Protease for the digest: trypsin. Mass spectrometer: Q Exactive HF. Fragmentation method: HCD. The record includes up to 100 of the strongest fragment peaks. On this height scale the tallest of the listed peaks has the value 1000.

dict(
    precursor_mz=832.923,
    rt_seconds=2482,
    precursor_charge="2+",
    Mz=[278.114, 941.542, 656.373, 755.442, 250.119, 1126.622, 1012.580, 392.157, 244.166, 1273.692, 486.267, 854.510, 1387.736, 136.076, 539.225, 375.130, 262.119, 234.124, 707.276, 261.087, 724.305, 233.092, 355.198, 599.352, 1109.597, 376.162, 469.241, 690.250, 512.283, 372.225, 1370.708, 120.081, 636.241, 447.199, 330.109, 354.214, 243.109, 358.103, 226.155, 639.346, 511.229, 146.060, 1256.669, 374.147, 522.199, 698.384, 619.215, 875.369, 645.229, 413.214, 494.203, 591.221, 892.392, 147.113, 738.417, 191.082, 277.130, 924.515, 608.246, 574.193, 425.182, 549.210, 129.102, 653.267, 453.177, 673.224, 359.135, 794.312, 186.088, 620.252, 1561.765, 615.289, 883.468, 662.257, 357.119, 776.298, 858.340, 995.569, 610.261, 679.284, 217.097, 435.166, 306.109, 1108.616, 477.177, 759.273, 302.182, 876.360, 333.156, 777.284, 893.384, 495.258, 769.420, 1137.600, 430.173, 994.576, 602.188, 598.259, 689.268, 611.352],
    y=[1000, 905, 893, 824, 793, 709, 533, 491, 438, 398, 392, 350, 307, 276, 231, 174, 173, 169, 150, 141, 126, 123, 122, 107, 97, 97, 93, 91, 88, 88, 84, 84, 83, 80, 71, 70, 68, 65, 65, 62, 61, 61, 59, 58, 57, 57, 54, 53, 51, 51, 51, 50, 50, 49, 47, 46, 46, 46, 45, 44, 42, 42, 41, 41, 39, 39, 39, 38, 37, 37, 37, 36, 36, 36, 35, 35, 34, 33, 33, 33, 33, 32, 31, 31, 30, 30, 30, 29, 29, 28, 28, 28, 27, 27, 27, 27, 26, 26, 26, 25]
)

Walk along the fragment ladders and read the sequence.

Precursor m/z 832.923 at 2+ works out to 1663.831 Da neutral mass.

y ladder, read from the C-terminal end, beginning with water plus a proton (19.018):
y1 147.113: +128.095 = K
y2 244.166: +97.053 = P
y3 372.225: +128.059 = Q
y4 486.267: +114.042 = N
y5 599.352: +113.085 = L/I
y6 656.373: +57.021 = G
y7 755.442: +99.069 = V
y8 854.510: +99.068 = V
y9 941.542: +87.032 = S
y10 1012.580: +71.038 = A
y11 1126.622: +114.042 = N
y12 1273.692: +147.070 = F
y13 1387.736: +114.044 = N
Gap between the last y ion and the whole peptide (MH+): 277.10 = a gap consistent with N + Y

b ions, from the N-terminus, starting at a proton (1.007):
b2 278.114: +277.107 = a gap consistent with N + Y
b3 392.157: +114.043 = N
b4 539.225: +147.068 = F
b5 653.267: +114.042 = N
b6 724.305: +71.038 = A

Combined: <277.107>NFNASVVGLNQPK. These steps give only the mass of each gap. I and L are not distinguished.

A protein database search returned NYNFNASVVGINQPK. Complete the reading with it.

277.107 Da is NY, whose residues add up to 277.106.
Peptide mass: 1663.832 Da (calculated).

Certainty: confident
Annotation: 120.081 -> immonium F | 129.102 -> y1-H2O+ | 136.076 -> immonium Y | 147.113 -> y1+ | 186.088 -> internal NA | 226.155 -> y2-H2O+ | 234.124 -> internal NF-CO | 243.109 -> internal NQ | 244.166 -> y2+ | 250.119 -> a2+ | 261.087 -> b2-NH3+ | 262.119 -> internal NF | 278.114 -> b2+ | 333.156 -> internal FNA | 354.214 -> y3-H2O+ | 355.198 -> y3-NH3+ | 372.225 -> y3+ | 374.147 -> b3-H2O+ | 375.130 -> b3-NH3+ | 376.162 -> internal NFN | 392.157 -> b3+ | 413.214 -> internal GINQ | 425.182 -> internal YNF | 447.199 -> internal NFNA | 469.241 -> y4-NH3+ | 486.267 -> y4+ | 511.229 -> a4+ | 522.199 -> b4-NH3+ | 539.225 -> b4+ | 599.352 -> y5+ | 636.241 -> b5-NH3+ | 639.346 -> y6-NH3+ | 653.267 -> b5+ | 656.373 -> y6+ | 707.276 -> b6-NH3+ | 724.305 -> b6+ | 738.417 -> y7-NH3+ | 755.442 -> y7+ | 794.312 -> b7-NH3+ | 854.510 -> y8+ | 892.392 -> b8-H2O+ | 893.384 -> b8-NH3+ | 924.515 -> y9-NH3+ | 941.542 -> y9+ | 994.576 -> y10-H2O+ | 1012.580 -> y10+ | 1108.616 -> y11-H2O+ | 1109.597 -> y11-NH3+ | 1126.622 -> y11+ | 1256.669 -> y12-NH3+ | 1273.692 -> y12+ | 1370.708 -> y13-NH3+ | 1387.736 -> y13+